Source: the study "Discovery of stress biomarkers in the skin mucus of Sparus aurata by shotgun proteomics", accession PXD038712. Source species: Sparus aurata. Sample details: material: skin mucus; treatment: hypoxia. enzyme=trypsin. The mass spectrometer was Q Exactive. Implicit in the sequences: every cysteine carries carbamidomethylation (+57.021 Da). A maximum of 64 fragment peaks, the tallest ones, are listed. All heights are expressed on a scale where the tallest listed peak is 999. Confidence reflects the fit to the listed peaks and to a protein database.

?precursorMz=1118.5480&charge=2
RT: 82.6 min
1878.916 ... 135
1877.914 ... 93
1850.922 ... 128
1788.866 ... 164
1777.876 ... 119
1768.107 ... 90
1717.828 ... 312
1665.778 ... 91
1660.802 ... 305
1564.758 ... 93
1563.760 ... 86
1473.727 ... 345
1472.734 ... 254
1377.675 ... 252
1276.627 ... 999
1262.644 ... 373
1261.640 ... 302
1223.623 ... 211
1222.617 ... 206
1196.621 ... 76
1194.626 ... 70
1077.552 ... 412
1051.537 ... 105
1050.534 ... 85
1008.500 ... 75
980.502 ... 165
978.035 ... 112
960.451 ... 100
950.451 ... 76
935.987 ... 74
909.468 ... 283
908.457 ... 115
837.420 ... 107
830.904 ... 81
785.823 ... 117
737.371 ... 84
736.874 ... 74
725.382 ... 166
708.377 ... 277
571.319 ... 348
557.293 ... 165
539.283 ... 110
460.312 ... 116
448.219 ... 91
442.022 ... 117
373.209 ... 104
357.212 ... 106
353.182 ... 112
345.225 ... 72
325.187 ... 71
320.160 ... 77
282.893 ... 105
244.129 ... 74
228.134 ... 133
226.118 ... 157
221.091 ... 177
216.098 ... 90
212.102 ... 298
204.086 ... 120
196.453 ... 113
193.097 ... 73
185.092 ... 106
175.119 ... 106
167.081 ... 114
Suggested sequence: GYVQAGPWTPEAAAEHPEAVR
ID confidence: confident
Chemical formula: C100H146N28O31; Calculated monoisotopic mass: 2235.0709 Da; Backbone bonds with an ion: 15 of 20; Precursor neutral mass: 2235.081 Da
Identified fragments: 175.119 is y1, 193.097 is a2, 221.091 is b2, 226.118 is internal-AGP, 320.160 is b3, 345.225 is y3, 448.219 is b4, 571.319 is y5, 708.377 is y6, 830.904 is y15++, 837.420 is y7, 908.457 is y8, 950.451 is y18-NH3++, 960.451 is b9, 1008.500 is y19++, 1050.534 is y10, 1051.537 is y10 iso1, 1276.627 is y12, 1377.675 is y13, 1563.760 is y14, 1564.758 is y14 iso1, 1660.802 is y15, 1665.778 is b16, 1717.828 is y16, 1788.866 is y17
Probable second peptide in the scan: VGSVIFGNREYPNSAANTPNPSPAPSPAPSPEK [z=3] - 244.129 is b3, 373.209 is y3, 557.293 is y5, 725.382 is y7, 909.468 is y9, 980.502 is y10, 1077.552 is y11, 1222.617 is b11, 1261.640 is y13, 1472.734 is y15, 1877.914 is b18